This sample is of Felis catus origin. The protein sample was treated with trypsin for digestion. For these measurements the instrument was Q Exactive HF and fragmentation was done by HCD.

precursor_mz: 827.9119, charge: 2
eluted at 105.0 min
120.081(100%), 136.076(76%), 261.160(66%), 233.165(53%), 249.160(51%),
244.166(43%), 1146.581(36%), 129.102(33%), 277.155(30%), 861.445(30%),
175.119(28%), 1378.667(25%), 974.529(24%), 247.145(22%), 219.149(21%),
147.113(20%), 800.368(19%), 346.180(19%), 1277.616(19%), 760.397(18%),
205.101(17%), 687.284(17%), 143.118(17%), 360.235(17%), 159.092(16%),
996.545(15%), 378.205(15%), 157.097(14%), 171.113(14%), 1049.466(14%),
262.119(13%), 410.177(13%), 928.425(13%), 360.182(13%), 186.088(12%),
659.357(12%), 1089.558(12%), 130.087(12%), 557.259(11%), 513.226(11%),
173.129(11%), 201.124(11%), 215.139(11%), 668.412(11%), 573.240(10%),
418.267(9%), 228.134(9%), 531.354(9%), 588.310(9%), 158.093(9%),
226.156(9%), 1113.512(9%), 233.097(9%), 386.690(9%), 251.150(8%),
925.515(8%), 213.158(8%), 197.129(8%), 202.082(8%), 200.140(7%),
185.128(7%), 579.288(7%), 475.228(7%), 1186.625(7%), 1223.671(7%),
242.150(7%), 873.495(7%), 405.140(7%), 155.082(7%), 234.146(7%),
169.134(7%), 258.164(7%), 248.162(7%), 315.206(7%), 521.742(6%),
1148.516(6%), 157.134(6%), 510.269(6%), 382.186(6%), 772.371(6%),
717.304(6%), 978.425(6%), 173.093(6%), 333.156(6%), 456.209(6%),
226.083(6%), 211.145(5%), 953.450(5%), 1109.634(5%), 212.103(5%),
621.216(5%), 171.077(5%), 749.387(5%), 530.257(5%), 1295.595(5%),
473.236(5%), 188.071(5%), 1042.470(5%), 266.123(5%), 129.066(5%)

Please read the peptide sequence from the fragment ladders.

Given a precursor m/z of 827.9119 and a charge of 2+, the neutral mass equals 1653.809 Da.

y series read C-terminus first; origin at water plus a proton (19.018):
y1 175.119: +156.101 = R
y3 346.180: +171.061 = a gap (could be G + N, in either order)
y4 475.228: +129.048 = E
y5 588.310: +113.082 = L/I
y6 659.357: +71.047 = A
y7 760.397: +101.040 = T
y8 861.445: +101.048 = T
y9 974.529: +113.084 = L/I
y10 1089.558: +115.029 = D
y11 1146.581: +57.023 = G
y12 1277.616: +131.035 = M
y13 1378.667: +101.051 = T
The whole peptide (MH+) lies 276.15 above the last y ion, matching a gap (could be L/I + Y, in either order)

We read the b series from the N-terminus, starting from a proton (1.007):
b2 277.155: +276.148 = a gap (could be L/I + Y, in either order)
b3 378.205: +101.050 = T

So far the sequence reads <276.148>TMGDLTTALE<171.061>R, with masses in place of the unread parts. Read L as L or I.

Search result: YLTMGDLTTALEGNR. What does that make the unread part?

- YL: calculated 276.147, observed 276.148
- GN: calculated 171.064, observed 171.061
Total: 1653.803 Da calculated, 1653.809 Da from the precursor.

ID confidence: 99%
Fragment annotation: 136.076 imm. Y, 158.093 y1-NH3, 175.119 y1, 249.160 a2, 277.155 b2, 346.180 y3, 378.205 b3, 475.228 y4, 588.310 y5, 659.357 y6, 760.397 y7, 861.445 y8, 974.529 y9, 1089.558 y10, 1146.581 y11, 1277.616 y12, 1378.667 y13